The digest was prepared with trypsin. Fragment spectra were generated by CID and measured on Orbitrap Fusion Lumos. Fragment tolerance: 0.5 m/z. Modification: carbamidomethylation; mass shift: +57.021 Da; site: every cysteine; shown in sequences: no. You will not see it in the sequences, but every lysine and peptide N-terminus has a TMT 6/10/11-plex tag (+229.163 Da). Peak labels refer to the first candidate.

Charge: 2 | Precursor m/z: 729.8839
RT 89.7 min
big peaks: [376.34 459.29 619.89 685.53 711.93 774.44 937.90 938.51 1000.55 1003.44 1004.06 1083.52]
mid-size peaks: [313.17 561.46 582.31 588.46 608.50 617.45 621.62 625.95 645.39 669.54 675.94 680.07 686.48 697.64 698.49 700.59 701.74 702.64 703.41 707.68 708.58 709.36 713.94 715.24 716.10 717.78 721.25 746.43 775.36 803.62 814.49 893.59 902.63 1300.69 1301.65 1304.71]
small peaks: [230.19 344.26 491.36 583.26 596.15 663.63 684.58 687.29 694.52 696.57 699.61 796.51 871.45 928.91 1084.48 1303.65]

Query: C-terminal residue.
Residue: lysine (K).

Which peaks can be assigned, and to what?
376.34 -> y1 +K, 491.36 -> y2 +D, 588.46 -> y3 +P, 685.53 -> y4 +P, 814.49 -> y5 +E, 1000.55 -> y6 +W, 344.26 -> b1 +N, 459.29 -> b2 +D, 645.39 -> b3 +W, 774.44 -> b4 +E, 871.45 -> b5 +P, 1083.52 -> b7 +PD, 796.51 -> y5-H2O, 617.45 -> a3, 746.43 -> a4, 721.25 -> parent-H2O(2+), 686.48 -> y4 isotope, 775.36 -> b4 isotope, 1084.48 -> b7 isotope

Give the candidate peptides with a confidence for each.
NDWEPPDK [confident]

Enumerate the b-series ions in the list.
b1, b2, b3, b4, b5 and b7.